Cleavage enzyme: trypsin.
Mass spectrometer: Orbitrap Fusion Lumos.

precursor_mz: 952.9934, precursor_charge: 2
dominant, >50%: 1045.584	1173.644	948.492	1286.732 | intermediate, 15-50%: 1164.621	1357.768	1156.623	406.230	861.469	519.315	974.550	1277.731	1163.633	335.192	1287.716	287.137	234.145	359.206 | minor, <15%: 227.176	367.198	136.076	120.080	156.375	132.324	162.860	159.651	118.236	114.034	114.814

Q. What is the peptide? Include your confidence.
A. MSNSQAIQAIENVLATSK
Chance of being right: 99%

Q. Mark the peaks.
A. y2 = 234.15, y3 = 335.19, y4 = 406.23, y5 = 519.32, y8 = 861.47, y9 = 974.55, y10 = 1045.58, y11 = 1173.64, y12 = 1286.73, y13 = 1357.77, y11-NH3 = 1156.62, int(SQA) = 287.14

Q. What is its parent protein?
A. General stress protein (ydaG, A0A0D1JS50), residues 1 to 18 (not unique: other genes encoding it, 2).